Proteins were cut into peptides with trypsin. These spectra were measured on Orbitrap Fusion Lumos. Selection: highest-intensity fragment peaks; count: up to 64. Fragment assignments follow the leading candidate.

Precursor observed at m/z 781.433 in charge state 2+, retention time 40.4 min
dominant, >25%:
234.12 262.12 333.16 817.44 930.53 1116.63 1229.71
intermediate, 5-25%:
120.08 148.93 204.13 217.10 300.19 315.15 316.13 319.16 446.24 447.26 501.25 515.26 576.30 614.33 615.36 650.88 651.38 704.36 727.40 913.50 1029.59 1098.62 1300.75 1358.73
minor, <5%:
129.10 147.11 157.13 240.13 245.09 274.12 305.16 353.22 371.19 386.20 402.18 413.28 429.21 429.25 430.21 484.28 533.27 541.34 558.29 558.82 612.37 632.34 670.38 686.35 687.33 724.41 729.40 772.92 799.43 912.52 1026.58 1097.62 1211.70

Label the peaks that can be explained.
| m/z | ion |
|---|---|
| 333.16 | b3 |
| 262.12 | b2 |
| 1116.63 | y10 |
| 234.12 | a2 |
| 930.53 | y8 |
| 1229.71 | y11 |
| 817.44 | y7 |
| 1300.75 | y12 |
| 319.16 | y3 |
| 1029.59 | y9 |
| 447.26 | y4 |
| 204.13 | y2 |
| 576.30 | y5 |
| 913.50 | y8-NH3 |
| 704.36 | y6 |
| 614.33 | b6-H2O |
| 1098.62 | y10-H2O |
| 446.24 | b4 |
| 120.08 | imm(F) |
| 650.88 | y12++ |
| 651.38 | y12++ M+1 |
| 315.15 | b3-H2O |
| 316.13 | b3-NH3 |
| 300.19 | ISV internal |
| 615.36 | y11++ |
| 1358.73 | b12 |
| 515.26 | b5-H2O |
| 129.10 | y1-H2O |
| 533.27 | b5 |
| 687.33 | y6-NH3 |
| 799.43 | y7-H2O |
| 413.28 | ISVI internal |
| 558.82 | y10++ |
| 371.19 | LQE internal |
| 245.09 | b2-NH3 |
| 558.29 | y5-H2O |
| 484.28 | ILQE internal |
| 686.35 | y6-H2O |
| 386.20 | QEK internal |
| 632.34 | b6 |
| 305.16 | a3 |
| 772.92 | p-NH3++ |
| 912.52 | y8-H2O |
| 429.25 | y4-H2O |
| 724.41 | y13++ |
| 147.11 | y1 |
| 1211.70 | y11-H2O |
| 429.21 | b4-NH3 |

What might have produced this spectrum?
NFAISVILQEKDGK
Chance of being right: 99%

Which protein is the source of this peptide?
Peptidase M16 (CTI16_09570, A0AAJ3RHN7), residues 460 to 473; the same sequence is also encoded elsewhere (other genes: 9).